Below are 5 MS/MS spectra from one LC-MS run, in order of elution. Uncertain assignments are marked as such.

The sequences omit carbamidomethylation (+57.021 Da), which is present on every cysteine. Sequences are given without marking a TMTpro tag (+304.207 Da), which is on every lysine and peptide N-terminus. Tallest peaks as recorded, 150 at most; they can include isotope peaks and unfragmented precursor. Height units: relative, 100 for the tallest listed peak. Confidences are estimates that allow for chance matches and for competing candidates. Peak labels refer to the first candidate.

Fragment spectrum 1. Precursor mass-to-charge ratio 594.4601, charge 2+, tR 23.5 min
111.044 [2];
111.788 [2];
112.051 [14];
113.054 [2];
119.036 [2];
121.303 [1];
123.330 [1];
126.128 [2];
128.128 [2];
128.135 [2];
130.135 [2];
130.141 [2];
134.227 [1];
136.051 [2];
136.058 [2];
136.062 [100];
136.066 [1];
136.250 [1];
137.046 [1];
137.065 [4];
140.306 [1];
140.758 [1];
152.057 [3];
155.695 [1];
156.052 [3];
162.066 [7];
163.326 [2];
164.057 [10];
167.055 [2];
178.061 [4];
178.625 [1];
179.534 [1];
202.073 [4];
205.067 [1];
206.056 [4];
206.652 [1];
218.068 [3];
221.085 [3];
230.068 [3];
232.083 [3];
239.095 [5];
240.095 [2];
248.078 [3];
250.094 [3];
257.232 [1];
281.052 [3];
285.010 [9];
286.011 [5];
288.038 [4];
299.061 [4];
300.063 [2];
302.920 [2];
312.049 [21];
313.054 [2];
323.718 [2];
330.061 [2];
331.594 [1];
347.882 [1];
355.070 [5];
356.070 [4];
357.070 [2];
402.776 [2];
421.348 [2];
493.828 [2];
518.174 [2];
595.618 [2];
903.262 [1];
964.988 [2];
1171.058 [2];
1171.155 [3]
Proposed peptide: not identified
Neutral mass: 1186.906 Da

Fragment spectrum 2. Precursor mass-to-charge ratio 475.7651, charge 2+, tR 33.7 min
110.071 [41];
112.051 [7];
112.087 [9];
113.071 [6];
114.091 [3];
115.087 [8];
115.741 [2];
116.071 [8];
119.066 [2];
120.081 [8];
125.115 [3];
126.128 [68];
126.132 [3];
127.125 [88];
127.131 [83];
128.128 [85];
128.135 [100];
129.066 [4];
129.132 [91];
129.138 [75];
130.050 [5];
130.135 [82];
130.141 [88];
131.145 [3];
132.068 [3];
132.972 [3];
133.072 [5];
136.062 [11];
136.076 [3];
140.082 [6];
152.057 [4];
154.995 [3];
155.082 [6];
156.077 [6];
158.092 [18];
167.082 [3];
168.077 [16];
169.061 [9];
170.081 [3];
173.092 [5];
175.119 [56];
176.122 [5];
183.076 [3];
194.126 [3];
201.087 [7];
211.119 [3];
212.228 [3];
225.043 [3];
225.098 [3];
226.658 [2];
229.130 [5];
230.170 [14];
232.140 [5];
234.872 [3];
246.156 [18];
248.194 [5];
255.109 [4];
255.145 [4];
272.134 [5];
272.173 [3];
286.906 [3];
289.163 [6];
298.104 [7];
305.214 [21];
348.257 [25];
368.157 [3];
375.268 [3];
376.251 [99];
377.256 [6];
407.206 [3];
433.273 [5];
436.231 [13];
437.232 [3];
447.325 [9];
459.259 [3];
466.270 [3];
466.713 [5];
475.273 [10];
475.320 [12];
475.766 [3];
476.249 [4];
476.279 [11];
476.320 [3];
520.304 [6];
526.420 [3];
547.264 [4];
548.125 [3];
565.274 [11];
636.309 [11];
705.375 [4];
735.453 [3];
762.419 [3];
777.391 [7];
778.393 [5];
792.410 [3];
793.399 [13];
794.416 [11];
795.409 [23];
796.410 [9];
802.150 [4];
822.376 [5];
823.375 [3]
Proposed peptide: not identified
Neutral mass: 949.516 Da

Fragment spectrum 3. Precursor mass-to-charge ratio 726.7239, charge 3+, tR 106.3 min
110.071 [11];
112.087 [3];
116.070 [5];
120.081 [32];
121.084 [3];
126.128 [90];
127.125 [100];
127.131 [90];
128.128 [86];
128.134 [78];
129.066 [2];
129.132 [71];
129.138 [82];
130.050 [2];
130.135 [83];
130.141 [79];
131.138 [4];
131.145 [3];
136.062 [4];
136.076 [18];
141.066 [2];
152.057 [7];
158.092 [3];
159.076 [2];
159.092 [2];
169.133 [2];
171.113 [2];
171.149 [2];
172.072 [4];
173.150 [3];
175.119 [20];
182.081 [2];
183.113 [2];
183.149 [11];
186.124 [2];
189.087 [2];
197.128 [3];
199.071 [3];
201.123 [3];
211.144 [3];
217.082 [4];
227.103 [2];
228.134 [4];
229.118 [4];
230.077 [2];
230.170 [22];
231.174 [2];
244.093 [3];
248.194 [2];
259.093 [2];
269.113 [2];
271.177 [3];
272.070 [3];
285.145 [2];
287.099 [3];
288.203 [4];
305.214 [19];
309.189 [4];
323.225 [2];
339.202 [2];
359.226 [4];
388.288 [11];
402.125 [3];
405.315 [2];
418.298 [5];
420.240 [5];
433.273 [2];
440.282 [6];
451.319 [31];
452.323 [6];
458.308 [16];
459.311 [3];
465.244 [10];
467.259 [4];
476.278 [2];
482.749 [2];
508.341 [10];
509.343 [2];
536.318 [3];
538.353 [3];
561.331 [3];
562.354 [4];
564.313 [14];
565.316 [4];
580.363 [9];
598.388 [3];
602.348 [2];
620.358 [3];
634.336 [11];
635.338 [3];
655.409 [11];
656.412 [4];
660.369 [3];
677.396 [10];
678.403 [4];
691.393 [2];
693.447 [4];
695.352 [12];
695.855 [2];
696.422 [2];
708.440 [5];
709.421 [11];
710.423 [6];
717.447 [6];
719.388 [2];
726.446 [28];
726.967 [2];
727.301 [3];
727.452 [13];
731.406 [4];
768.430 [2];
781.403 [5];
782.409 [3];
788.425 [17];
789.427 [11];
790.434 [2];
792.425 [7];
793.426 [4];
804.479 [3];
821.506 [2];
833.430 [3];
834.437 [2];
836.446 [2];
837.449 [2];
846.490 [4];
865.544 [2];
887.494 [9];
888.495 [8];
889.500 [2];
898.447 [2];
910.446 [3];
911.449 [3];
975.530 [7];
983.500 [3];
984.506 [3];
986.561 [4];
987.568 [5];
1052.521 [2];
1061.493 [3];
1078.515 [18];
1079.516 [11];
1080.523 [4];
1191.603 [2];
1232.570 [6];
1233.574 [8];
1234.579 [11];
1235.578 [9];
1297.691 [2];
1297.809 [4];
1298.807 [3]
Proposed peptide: no reliable match
Neutral mass: 2177.150 Da

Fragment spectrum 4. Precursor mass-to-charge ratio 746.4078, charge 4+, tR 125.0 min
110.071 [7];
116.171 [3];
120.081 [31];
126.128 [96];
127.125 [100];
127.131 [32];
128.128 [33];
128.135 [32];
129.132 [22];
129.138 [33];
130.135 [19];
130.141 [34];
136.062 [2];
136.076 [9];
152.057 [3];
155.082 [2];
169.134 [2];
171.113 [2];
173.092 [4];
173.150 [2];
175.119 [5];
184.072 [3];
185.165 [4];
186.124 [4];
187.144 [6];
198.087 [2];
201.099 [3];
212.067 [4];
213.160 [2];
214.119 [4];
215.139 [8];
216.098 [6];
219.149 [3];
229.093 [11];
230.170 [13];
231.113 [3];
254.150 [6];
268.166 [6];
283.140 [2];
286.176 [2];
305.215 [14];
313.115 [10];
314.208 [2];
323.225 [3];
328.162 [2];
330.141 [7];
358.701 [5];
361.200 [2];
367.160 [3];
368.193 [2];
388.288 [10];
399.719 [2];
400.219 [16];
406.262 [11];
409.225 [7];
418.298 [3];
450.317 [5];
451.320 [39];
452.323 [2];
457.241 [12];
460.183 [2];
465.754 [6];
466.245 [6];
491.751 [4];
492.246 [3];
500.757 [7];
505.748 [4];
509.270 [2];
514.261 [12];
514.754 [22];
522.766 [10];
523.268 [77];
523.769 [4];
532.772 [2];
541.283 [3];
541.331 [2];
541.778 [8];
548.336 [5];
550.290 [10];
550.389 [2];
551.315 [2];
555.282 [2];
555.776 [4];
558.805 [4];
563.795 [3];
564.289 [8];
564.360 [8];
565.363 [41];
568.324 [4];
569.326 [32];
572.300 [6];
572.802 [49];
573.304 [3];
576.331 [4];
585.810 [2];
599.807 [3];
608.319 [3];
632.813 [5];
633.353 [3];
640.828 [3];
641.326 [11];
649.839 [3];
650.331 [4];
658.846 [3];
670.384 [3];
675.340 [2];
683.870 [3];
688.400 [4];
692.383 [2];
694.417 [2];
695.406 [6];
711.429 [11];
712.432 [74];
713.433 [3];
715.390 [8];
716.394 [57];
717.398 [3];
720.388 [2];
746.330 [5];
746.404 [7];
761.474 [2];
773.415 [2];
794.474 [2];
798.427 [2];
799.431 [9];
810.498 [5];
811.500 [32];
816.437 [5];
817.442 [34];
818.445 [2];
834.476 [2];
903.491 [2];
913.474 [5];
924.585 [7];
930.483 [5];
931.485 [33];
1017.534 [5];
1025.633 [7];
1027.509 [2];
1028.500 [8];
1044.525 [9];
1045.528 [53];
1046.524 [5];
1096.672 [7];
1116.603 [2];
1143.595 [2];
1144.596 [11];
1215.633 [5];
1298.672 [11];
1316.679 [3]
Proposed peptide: no reliable match
Neutral mass: 2981.602 Da

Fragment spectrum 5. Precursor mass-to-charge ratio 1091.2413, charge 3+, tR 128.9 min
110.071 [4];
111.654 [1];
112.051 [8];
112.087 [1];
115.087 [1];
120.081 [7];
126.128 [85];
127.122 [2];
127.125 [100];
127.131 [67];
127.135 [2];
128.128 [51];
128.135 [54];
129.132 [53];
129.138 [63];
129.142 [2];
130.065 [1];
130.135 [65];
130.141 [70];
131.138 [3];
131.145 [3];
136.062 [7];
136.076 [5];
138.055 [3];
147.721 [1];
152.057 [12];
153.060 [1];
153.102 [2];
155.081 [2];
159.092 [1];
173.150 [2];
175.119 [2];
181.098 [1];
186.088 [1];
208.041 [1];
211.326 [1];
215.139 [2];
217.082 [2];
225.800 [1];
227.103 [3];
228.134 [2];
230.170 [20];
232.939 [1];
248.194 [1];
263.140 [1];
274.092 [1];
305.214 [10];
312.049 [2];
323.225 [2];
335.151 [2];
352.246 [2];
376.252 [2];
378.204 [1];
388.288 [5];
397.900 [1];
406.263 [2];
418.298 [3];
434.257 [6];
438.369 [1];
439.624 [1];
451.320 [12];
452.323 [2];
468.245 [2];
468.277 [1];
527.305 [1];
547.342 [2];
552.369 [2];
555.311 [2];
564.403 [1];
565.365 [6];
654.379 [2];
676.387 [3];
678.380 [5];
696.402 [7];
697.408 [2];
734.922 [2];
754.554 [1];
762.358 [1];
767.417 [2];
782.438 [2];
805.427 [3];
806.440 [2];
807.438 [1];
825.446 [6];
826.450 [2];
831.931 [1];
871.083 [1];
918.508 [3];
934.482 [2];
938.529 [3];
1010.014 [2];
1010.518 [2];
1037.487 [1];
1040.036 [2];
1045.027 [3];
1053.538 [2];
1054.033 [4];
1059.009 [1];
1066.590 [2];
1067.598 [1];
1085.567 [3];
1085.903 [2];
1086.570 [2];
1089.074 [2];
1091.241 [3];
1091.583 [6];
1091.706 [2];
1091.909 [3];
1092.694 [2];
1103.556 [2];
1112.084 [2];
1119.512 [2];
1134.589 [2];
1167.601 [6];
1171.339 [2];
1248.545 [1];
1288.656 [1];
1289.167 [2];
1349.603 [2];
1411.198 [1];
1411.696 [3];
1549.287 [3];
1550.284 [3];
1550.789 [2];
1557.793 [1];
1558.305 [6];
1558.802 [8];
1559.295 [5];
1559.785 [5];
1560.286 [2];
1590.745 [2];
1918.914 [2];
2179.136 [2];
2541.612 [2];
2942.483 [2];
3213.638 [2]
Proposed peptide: not identified
Neutral mass: 3270.702 Da

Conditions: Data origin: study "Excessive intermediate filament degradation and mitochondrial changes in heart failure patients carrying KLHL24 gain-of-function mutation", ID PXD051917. Sample organism: Homo sapiens. Protease for the digest: trypsin. Instrument used: Orbitrap Exploris 480. Fragmentation used: HCD.